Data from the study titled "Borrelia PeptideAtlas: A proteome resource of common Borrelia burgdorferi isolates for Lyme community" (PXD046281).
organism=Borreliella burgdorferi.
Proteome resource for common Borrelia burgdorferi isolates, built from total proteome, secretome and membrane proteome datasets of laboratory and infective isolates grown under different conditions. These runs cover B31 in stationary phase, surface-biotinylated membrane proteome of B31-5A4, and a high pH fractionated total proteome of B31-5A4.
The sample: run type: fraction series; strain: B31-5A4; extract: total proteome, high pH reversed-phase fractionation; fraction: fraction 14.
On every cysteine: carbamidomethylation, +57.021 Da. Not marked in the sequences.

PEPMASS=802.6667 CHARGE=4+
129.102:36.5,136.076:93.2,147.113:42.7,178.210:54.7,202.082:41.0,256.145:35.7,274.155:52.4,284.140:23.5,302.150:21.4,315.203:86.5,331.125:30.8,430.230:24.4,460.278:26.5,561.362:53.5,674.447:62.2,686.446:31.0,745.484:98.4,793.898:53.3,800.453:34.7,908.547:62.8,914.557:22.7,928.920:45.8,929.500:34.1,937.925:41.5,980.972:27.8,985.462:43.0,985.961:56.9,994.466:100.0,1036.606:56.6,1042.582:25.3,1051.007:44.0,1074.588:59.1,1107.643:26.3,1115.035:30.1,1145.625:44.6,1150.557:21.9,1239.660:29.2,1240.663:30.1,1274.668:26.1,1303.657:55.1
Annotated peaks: no assignments
Best candidate: unknown
Neutral mass: 3206.638 Da